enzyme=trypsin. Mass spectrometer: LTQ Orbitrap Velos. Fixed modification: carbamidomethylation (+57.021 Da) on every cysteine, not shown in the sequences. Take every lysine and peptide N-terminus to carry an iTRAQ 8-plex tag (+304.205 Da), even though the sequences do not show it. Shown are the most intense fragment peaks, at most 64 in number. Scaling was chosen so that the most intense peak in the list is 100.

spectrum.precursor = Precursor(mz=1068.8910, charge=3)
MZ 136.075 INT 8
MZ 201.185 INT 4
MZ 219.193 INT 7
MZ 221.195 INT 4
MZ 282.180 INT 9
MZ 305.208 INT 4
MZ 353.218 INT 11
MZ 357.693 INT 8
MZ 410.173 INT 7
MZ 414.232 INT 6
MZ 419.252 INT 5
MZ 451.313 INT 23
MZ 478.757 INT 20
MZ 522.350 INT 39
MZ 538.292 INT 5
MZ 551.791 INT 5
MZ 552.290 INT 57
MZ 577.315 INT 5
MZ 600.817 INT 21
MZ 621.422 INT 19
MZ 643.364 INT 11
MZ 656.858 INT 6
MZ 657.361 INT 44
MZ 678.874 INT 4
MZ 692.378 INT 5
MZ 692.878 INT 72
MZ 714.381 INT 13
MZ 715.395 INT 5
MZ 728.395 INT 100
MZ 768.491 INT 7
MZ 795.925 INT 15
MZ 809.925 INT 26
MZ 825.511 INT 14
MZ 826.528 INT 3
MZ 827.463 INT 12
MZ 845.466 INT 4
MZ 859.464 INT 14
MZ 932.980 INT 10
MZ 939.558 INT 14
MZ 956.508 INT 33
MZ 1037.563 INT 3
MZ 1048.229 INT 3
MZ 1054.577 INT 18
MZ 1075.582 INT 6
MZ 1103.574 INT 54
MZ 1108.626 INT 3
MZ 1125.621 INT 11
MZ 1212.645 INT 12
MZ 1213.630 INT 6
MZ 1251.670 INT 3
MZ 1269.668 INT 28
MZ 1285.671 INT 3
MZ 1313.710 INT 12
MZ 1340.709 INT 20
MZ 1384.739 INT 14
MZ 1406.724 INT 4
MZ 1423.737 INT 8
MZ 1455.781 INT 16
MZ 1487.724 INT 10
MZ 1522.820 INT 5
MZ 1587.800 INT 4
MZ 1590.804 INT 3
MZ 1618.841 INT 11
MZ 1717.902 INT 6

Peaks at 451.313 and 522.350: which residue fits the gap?
Gap of 71.037 observed, consistent with residue mass 71.037 for alanine (A).

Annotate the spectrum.
m/z 728.395: b11^2
m/z 692.878: b10^2
m/z 552.290: b7^2
m/z 1103.574: b7
m/z 657.361: b9^2
m/z 522.350: y2
m/z 956.508: b6
m/z 1269.668: y10
m/z 809.925: b12^2
m/z 451.313: y1
m/z 600.817: b8^2
m/z 1340.709: y11
m/z 478.757: b6^2
m/z 621.422: y3
m/z 1054.577: y7
m/z 1455.781: b11
m/z 1384.739: b10
m/z 825.511: y5
m/z 939.558: y6
m/z 859.464: b13^2
m/z 714.381: b4
m/z 827.463: b5
m/z 1212.645: y9
m/z 1313.710: b9
m/z 353.218: int. PLAA
m/z 1618.841: b12
m/z 1125.621: y8
m/z 1487.724: y12
m/z 932.980: b14^2
m/z 282.180: int. PLA
m/z 357.693: b4^2
m/z 1423.737: y12-64
m/z 136.075: immonium Y
m/z 410.173: int. YVM(ox)
m/z 768.491: y4
m/z 1717.902: b13
m/z 1075.582: a7
m/z 414.232: b5^2
m/z 419.252: b1
m/z 577.315: b3
m/z 1251.670: y10-18
m/z 1037.563: y7-17

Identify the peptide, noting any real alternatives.
1. NTGHLEFPLAAYVM(ox)AGSADNGFVAK, confident

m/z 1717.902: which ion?
The ion observed at m/z 1717.902 is b13. It represents the first 13 residues (NTGHLEFPLAAYV), charge 1+.

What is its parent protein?
Uncharacterized protein (PTTT1_LOCUS37588, A0A8J9X4X0), residues 116 to 140.